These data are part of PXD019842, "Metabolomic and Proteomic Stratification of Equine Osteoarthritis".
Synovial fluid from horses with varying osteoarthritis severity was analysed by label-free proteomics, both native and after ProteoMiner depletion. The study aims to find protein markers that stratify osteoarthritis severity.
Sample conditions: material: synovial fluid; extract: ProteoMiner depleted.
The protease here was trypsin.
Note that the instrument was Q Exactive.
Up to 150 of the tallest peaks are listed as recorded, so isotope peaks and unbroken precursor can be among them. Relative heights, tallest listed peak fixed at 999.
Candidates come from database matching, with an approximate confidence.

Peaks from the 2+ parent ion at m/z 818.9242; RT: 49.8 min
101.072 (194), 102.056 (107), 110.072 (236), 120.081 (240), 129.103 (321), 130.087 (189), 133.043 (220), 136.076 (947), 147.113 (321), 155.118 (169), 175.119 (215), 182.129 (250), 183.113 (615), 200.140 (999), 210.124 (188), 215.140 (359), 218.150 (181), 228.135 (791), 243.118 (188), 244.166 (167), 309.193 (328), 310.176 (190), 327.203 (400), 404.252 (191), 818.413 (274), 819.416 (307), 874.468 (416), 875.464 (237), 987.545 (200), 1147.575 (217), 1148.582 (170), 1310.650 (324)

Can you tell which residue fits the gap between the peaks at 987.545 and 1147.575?
The gap equals 160.030 and corresponds to cysteine (C) with carbamidomethylation, which has a residue mass of 160.031.

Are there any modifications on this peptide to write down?
Yes. To be listed: carbamidomethylation on C5.

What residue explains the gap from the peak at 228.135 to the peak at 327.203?
The separation is 99.068, consistent with valine (V) at residue mass 99.068.

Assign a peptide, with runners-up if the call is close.
  QVVYC[Carbamidomethyl]IGGENLSVAK (very strong, 99%)

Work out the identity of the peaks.
m/z 200.140: a2
m/z 136.076: Imm-Y
m/z 228.135: b2
m/z 874.468: y9
m/z 327.203: b3
m/z 309.193: b3-H2O
m/z 1310.650: y12
m/z 129.103: y1-H2O
m/z 147.113: y1
m/z 875.464: y9 13C
m/z 133.043: Imm-C(cam)
m/z 1147.575: y11
m/z 987.545: y10
m/z 101.072: a1
m/z 404.252: y4
m/z 310.176: b3-NH3
m/z 130.087: y1-NH3
m/z 210.124: b2-H2O
m/z 218.150: y2
m/z 1148.582: y11 13C
m/z 102.056: Imm-E

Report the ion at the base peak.
The ion a2 gives the peak at m/z 200.140; it corresponds to the first 2 residues (QV), charge 1+, minus CO.